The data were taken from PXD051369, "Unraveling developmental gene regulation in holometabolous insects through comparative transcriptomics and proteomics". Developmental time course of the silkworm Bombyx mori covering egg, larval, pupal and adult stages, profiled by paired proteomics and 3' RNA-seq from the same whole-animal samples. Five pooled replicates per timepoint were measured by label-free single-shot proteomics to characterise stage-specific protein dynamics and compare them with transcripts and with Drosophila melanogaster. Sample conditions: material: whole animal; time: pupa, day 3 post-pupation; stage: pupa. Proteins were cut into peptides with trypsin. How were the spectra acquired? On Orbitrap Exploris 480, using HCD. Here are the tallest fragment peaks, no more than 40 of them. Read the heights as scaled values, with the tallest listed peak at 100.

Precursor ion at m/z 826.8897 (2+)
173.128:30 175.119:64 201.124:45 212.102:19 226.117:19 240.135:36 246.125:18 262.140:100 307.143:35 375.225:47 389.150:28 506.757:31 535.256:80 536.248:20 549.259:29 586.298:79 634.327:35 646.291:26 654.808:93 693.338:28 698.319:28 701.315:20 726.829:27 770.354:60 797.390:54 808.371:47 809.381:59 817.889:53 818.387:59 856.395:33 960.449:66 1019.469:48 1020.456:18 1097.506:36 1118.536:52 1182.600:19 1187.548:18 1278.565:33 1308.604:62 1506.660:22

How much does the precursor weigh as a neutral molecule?
By the relation M = (m/z − 1.00728) × 2, M is 1651.765 Da.

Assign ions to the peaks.
262.140: y2 +DK | 375.225: y3 +L | 535.256: y4 +C[Carbamidomethyl] | 634.327: y5 +V | 797.390: y6 +Y | 960.449: y7 +Y | 1097.506: y8 +H | 549.259: y8++ | 1308.604: y10 +PN | 654.808: y10++ | 698.319: y11++ +S | 726.829: y12++ +G | 770.354: y13++ +S | 201.124: b2 +LS | 693.338: b7 | 856.395: b8 +Y | 1019.469: b9 +Y | 1118.536: b10 +V | 1278.565: b11 +C[Carbamidomethyl] | 1506.660: b13 +LD | 646.291: y10-NH3++ | 240.135: b3-H2O | 173.128: a2 | 817.889: prec-H2O++ | 818.387: prec-NH3++ | 212.102: internal PN | 389.150: internal C[Carbamidomethyl]LD

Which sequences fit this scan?
LSGSPNHYYVC[Carbamidomethyl]LDK (confidence 0.99)

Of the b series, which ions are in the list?
b2, b7, b8, b9, b10, b11 and b13.

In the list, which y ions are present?
y2, y3, y4, y5, y6, y7, y8, y10, y11, y12 and y13.

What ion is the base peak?
m/z 262.140 represents y2, namely the last 2 residues (DK), charge 1+.